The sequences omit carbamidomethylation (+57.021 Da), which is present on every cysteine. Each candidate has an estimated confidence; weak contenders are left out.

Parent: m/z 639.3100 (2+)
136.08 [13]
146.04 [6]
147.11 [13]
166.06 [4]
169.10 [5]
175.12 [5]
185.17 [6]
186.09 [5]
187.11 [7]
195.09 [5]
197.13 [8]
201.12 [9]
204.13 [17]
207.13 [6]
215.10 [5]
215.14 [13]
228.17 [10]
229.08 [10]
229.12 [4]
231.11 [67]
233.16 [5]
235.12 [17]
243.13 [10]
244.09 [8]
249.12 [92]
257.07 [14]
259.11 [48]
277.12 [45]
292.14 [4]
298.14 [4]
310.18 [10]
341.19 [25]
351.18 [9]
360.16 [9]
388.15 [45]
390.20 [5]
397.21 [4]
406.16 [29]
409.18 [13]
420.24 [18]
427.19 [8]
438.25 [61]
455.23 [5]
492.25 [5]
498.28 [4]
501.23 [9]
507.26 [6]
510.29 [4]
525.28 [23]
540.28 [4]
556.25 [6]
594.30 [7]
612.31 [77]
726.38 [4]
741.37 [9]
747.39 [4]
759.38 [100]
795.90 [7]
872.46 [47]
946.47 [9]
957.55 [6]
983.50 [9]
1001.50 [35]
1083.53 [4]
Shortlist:
  EFQ(+0.98)LFSSPHGK (confident)
Modified residues: deamidation on Q3 | Calculated monoisotopic mass: 1276.6088 Da | Error: -2.6 ppm | Share of listed intensity explained: 73% | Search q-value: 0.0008 | Source protein: Serotransferrin (TF, P02787) | Protein positions: 300-310 | Organism: Homo sapiens | Measured neutral mass: 1276.605 Da | Order taken from the database: E1-F2
Peak identities:
147.11 → y1
204.13 → y2
341.19 → y3
438.25 → y4
525.28 → y5
612.31 → y6
759.38 → y7
872.46 → y8
1001.50 → y9
277.12 → b2
406.16 → b3
187.11 → y2-NH3
420.24 → y4-H2O
507.26 → y5-H2O
594.30 → y6-H2O
741.37 → y7-H2O
983.50 → y9-H2O
492.25 → y9-H2O 2+
259.11 → b2-H2O
388.15 → b3-H2O
501.23 → b4-H2O
249.12 → a2
195.09 → HG internal
207.13 → PH-CO internal
215.14 → Q(+0.98)L-CO internal
235.12 → PH internal
243.13 → Q(+0.98)L internal
292.14 → PHG internal
390.20 → FQ(+0.98)L internal

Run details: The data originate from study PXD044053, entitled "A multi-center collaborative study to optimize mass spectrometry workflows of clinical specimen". Taxonomy: Homo sapiens. The digest was prepared with trypsin. Peptide fragmentation: HCD.